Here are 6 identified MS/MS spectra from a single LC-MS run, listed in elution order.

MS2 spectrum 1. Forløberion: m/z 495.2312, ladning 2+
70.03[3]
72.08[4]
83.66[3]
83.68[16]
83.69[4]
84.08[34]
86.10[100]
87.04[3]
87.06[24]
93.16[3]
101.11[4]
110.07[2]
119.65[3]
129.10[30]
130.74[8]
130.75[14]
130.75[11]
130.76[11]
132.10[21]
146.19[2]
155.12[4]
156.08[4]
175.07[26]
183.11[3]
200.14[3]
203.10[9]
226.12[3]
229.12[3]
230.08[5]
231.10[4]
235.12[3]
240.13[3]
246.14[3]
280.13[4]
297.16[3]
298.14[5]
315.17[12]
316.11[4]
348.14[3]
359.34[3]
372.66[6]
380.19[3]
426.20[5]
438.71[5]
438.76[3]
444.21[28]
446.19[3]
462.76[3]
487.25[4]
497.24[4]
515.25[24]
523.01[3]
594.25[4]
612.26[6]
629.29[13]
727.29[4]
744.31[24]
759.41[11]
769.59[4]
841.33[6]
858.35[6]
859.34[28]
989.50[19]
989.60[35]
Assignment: KADEANDNL, probability 99%
Fragment assignments: 86.10 = immonium L/I, 84.08 = immonium K-NH3, 444.21 = b4, 87.06 = immonium N, 744.31 = b7, 515.25 = b5, 132.10 = y1, 629.29 = b6, 315.17 = b3, 612.26 = b6-NH3, 858.35 = b8, 372.66 = b7 2+, 841.33 = b8-NH3, 230.08 = int ND, 298.14 = b3-NH3, 426.20 = b4-H2O, 101.11 = a1, 487.25 = a5, 497.24 = b5-H2O, 316.11 = int ADE, 727.29 = b7-NH3, 200.14 = b2, 229.12 = y2-NH3, 183.11 = b2-NH3, 246.14 = y2, 297.16 = b3-H2O

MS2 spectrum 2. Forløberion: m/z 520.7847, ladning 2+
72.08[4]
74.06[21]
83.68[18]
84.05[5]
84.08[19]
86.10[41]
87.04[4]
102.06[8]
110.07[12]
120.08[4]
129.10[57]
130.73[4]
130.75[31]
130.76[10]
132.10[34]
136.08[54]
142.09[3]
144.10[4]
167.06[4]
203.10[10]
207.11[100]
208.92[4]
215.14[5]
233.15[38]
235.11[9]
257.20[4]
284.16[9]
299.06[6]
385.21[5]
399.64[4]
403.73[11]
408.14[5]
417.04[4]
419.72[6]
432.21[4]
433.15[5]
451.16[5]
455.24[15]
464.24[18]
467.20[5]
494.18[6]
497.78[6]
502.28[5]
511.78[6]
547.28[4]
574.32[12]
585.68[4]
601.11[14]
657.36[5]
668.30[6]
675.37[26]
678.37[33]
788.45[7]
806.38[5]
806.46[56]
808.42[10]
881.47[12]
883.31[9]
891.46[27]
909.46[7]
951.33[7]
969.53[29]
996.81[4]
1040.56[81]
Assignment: AYKKTSETL, probability 99%
Fragment assignments: 207.11 = a2, 1040.56 = p, 806.46 = y7, 136.08 = immonium Y, 86.10 = immonium L/I, 233.15 = y2, 132.10 = y1, 678.37 = y6, 969.53 = y8, 891.46 = b8-H2O, 74.06 = immonium T, 84.08 = immonium K-NH3, 455.24 = b8 2+, 881.47 = a8, 403.73 = y7 2+, 808.42 = b7, 235.11 = b2, 102.06 = immonium E, 909.46 = b8, 788.45 = y7-H2O, 511.78 = p-H2O 2+, 215.14 = y2-H2O, 84.05 = immonium E-H2O, 257.20 = int KK

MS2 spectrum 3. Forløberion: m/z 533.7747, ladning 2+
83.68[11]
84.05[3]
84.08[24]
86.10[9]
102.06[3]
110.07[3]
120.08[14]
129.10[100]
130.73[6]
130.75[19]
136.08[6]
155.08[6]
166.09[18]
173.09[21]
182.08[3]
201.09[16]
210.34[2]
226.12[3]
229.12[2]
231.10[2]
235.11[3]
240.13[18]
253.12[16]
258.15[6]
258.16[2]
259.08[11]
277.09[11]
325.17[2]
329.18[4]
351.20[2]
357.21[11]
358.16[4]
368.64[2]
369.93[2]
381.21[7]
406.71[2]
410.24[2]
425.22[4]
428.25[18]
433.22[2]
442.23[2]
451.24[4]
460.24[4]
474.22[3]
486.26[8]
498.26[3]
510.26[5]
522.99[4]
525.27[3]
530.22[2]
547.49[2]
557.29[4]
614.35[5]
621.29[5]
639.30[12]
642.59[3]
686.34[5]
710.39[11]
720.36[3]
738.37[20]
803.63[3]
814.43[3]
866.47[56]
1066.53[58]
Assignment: AEKVEEKSF, probability 99%
Fragment assignments: 866.47 = y7, 84.08 = immonium K-NH3, 173.09 = a2, 738.37 = y6, 166.09 = y1, 428.25 = b4, 253.12 = y2, 201.09 = b2, 120.08 = immonium F, 639.30 = y5, 357.21 = int EKV, 486.26 = int EKVE, 381.21 = y3, 686.34 = b6, 510.26 = y4, 621.29 = y5-H2O, 557.29 = b5, 358.16 = int VEE, 451.24 = b8 2+, 329.18 = b3, 425.22 = y7-NH3 2+, 498.26 = y8 2+, 84.05 = immonium E-H2O, 235.11 = y2-H2O, 102.06 = immonium E, 525.27 = p-NH3 2+, 720.36 = y6-H2O, 474.22 = int EEKS, 814.43 = b7, 410.24 = b4-H2O, 442.23 = b8-H2O 2+

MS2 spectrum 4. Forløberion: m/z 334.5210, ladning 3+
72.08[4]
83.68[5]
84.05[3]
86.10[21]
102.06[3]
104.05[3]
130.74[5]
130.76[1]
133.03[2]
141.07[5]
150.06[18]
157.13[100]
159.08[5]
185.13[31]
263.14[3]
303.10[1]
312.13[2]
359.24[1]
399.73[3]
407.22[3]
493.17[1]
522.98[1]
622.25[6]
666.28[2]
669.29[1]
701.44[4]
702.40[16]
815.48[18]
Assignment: GENSRVARL, probability 90%
Fragment assignments: 86.10 = immonium L/I, 815.48 = y7, 159.08 = a2, 72.08 = immonium V, 701.44 = y6, 399.73 = y7-NH3 2+, 84.05 = immonium E-H2O, 102.06 = immonium E, 359.24 = y3

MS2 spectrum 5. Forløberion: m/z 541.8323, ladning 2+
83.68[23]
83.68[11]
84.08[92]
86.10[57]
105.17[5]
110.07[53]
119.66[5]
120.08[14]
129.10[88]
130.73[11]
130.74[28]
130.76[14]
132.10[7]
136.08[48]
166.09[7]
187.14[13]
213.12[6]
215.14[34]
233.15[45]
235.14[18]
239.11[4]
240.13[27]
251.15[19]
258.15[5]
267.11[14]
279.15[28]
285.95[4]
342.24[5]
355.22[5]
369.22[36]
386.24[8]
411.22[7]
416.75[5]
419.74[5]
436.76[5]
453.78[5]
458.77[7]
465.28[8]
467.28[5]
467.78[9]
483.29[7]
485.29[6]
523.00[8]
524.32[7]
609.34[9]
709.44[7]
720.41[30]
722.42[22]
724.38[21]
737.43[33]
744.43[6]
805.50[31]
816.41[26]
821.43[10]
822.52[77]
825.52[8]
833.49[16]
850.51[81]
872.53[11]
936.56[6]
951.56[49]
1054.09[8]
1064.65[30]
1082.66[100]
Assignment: KEKTIHLTL, probability 99%
Fragment assignments: 1082.66 = p, 84.08 = immonium K-NH3, 850.51 = b7, 822.52 = a7, 86.10 = immonium L/I, 110.07 = immonium H, 951.56 = b8, 233.15 = y2, 369.22 = b6 2+, 215.14 = y2-H2O, 737.43 = b6, 720.41 = b6-NH3, 240.13 = b2-H2O, 235.14 = b4-H2O 2+, 833.49 = b7-NH3, 467.78 = b8-NH3 2+, 465.28 = y4-H2O, 386.24 = b3, 825.52 = y7, 709.44 = a6, 132.10 = y1, 483.29 = y4, 936.56 = y8-H2O, 416.75 = b7-H2O 2+, 258.15 = b2, 467.28 = b8-H2O 2+

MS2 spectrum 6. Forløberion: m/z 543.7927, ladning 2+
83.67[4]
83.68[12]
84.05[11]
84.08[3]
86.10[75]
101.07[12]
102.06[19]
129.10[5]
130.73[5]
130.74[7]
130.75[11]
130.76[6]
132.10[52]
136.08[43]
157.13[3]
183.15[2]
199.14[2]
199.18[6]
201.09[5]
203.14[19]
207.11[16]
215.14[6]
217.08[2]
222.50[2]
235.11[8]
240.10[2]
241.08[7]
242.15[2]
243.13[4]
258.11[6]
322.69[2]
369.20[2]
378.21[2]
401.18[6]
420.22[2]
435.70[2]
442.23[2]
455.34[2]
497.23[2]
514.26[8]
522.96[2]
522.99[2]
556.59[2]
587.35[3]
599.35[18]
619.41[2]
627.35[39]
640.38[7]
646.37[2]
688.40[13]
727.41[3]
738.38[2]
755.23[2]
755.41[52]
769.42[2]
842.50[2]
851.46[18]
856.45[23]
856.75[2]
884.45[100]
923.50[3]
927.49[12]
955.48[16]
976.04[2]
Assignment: DERLLQEAL, probability 99%
Fragment assignments: 884.45 = b7, 86.10 = immonium L/I, 755.41 = b6, 132.10 = y1, 627.35 = b5, 856.45 = a7, 102.06 = immonium E, 203.14 = y2, 599.35 = a5, 955.48 = b8, 101.07 = immonium Q, 927.49 = a8, 84.05 = immonium E-H2O, 514.26 = b4, 401.18 = b3, 258.11 = int QE, 201.09 = int EA, 727.41 = a6, 442.23 = y4-H2O, 242.15 = int LQ, 738.38 = b6-NH3, 497.23 = b4-NH3, 378.21 = b6 2+, 217.08 = a2, 369.20 = b6-H2O 2+, 240.10 = int QE-H2O

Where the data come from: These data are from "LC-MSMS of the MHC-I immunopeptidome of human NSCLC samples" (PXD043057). Sample: Homo sapiens. Sample details: material: lung tumor tissue; clinical group: non-small cell lung carcinoma; extract: MHC class I immunoprecipitation (W6/32), eluted peptides. Sample preparation did not include digestion with a protease. Data were collected on orbitrap.